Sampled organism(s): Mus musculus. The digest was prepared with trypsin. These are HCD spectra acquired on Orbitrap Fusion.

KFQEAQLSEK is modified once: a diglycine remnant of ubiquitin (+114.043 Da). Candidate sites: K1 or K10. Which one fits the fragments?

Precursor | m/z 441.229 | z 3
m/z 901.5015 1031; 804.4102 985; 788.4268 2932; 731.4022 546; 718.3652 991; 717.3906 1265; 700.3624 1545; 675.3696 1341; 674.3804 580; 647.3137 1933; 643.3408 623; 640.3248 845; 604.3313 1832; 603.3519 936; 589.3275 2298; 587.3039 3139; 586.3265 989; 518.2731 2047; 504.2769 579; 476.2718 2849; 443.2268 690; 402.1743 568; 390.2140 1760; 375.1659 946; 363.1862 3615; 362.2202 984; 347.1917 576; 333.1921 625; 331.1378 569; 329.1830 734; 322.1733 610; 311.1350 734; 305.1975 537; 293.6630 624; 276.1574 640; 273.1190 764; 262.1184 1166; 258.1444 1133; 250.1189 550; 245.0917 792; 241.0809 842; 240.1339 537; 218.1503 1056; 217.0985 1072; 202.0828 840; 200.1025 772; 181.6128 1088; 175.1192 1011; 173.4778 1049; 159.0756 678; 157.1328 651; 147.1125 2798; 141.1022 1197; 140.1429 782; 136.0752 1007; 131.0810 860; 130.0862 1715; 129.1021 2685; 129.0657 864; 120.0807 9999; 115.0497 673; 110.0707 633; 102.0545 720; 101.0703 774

Take y1 at 147.1125, y3 at 363.1862 and y4 at 476.2718: this evidence fits K1 and not K10. So it is K1: K[GG]FQEAQLSEK.

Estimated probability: 0.99
Fragment matches:
147.1125,y1 +K
276.1574,y2 +E
363.1862,y3 +S
476.2718,y4 +L
604.3313,y5 +Q
675.3696,y6 +A
804.4102,y7 +E
390.2140,b2 +K[GG]F
518.2731,b3 +Q
647.3137,b4 +E
718.3652,b5 +A
129.1021,y1-H2O
130.0862,y1-NH3
258.1444,y2-H2O
586.3265,y5-H2O
587.3039,y5-NH3
293.6630,y5-H2O++
329.1830,y6-H2O++
362.2202,a2
200.1025,int(AQ)
101.0703,imm(Q)
102.0545,imm(E)
120.0807,imm(F)